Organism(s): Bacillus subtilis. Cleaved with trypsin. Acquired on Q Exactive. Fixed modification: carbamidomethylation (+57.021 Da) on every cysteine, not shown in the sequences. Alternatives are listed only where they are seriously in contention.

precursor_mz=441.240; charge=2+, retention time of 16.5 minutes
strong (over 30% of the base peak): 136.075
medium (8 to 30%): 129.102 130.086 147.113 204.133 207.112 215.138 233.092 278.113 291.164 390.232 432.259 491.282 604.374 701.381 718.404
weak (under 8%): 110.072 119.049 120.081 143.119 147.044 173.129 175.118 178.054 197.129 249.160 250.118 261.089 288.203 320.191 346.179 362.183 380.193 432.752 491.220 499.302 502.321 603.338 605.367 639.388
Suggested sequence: YNITVSGK
Match probability: 99%
Mods: none | Molecular formula: C39H64N10O13 | Backbone bonds with an ion: 7 of 7 | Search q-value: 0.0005 | Taxon: Bacillus subtilis | Neutral mass: 880.465 Da | Residues the ladder does not order: none
Fragment annotation:
| m/z | ion |
|---|---|
| 129.102 | y(1)-H2O |
| 130.086 | y(1)-NH3 |
| 136.075 | immonium Y |
| 147.113 | y(1) |
| 197.129 | int IT-H2O |
| 204.133 | y(2) |
| 215.138 | int IT |
| 250.118 | a(2) |
| 261.089 | b(2)-NH3 |
| 278.113 | b(2) |
| 291.164 | y(3) |
| 390.232 | y(4) |
| 491.282 | y(5) |
| 604.374 | y(6) |
| 701.381 | y(7)-NH3 |
| 718.404 | y(7) |